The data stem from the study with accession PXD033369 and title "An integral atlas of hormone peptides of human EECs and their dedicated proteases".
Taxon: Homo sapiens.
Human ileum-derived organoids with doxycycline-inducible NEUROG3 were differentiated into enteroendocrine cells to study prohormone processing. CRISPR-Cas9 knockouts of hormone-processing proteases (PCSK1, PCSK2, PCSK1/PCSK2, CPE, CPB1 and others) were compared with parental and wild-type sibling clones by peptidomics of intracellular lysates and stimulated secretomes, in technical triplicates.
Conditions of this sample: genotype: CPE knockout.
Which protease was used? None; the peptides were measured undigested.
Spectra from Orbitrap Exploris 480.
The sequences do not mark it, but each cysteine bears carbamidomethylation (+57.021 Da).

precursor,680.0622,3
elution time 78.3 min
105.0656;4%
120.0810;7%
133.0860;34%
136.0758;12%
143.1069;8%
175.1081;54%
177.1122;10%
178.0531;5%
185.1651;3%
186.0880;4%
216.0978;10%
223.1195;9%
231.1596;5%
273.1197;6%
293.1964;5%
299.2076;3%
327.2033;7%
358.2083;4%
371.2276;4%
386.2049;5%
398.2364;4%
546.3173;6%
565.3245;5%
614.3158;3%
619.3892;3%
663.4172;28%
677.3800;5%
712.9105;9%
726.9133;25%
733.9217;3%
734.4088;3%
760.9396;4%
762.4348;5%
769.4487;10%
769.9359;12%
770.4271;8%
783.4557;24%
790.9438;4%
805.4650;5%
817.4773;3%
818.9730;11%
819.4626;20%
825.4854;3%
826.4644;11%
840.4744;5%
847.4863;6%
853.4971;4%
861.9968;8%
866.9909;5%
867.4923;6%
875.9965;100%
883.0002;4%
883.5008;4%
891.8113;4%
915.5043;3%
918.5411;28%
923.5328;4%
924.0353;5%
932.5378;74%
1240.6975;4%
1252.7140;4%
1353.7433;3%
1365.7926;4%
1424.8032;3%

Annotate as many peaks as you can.
175.1081 is y2, 216.0978 is b2, 273.1197 is b3, 386.2049 is b4, 614.3158 is b6, 1353.7433 is b13, 677.3800 is b13^2, 726.9133 is b14^2, 783.4557 is b15^2, 818.9730 is b16^2, 847.4863 is b17^2, 875.9965 is b18^2, 932.5378 is b19^2, 327.2033 is y4-H2O, 866.9909 is b18-H2O^2, 923.5328 is b19-H2O^2, 358.2083 is a4, 186.0880 is int QG, 867.4923 is b18-H2O^2 M+1, 924.0353 is b19-H2O^2 M+1

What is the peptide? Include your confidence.
- SQGLLDRKEVLGGVIAGGLVG, secure

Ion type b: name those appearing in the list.
b2, b3, b4, b6, b13, b14, b15, b16, b17, b18 and b19.

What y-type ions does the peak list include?
y2.